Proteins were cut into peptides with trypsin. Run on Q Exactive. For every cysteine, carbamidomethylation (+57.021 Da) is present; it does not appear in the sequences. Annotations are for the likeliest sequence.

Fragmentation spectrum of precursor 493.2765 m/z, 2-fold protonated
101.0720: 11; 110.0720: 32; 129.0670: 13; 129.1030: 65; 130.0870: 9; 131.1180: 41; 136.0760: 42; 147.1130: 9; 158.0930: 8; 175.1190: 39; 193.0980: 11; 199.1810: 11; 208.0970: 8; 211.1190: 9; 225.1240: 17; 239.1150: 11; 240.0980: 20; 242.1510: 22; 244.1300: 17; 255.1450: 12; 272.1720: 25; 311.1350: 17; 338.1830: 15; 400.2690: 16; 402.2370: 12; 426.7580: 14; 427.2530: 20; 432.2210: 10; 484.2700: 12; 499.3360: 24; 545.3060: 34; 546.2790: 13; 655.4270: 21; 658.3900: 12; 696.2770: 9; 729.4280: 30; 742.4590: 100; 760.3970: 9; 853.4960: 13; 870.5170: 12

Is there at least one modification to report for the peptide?
None.

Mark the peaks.
ion	m/z
y1+	175.1190
y3+	432.2210
y4+	545.3060
y5+	658.3900
y6+	729.4280
y1-NH3+	158.0930
b2-H2O+	239.1150
b2-NH3+	240.0980
b3-NH3+	311.1350
a1+	101.0720
parent-H2O++	484.2700

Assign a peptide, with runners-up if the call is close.
QQAILQER
How sure: 0.99
Other possibilities: nothing close